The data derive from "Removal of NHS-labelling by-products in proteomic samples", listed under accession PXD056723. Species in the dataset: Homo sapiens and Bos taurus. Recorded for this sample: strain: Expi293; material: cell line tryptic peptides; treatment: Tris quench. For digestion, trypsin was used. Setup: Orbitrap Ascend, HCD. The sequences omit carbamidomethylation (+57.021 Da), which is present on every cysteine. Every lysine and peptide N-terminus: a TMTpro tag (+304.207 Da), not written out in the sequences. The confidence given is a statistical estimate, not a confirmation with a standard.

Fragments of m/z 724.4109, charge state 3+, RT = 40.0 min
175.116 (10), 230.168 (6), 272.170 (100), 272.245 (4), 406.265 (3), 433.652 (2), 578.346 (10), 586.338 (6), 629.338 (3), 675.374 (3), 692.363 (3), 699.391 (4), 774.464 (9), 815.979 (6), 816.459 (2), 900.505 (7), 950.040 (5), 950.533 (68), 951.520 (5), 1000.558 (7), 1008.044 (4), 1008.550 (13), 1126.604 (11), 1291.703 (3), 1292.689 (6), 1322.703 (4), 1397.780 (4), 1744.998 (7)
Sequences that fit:
1. TTAPVPEPTKPGDPR (confidence 99%)
Modifications: only the fixed ones; Calculated monoisotopic mass: 2170.2243 Da; Precursor mass error: -6.2 ppm; Share of listed intensity explained: 74%; Species: Homo sapiens; Neutral mass: 2170.211 Da; Order not shown by the fragments: T2-A3, P4-V5, P6-E7, P8-K10, P11-D13
Peak assignments: 175.116 [y1]; 272.170 [y2]; 406.265 [b1]; 578.346 [b3]; 586.338 [y8^2]; 699.391 [y10^2]; 774.464 [b5]; 815.979 [b10^2]; 900.505 [internal-PTKPGD]; 950.533 [b13^2]; 1000.558 [b7]; 1397.780 [y10]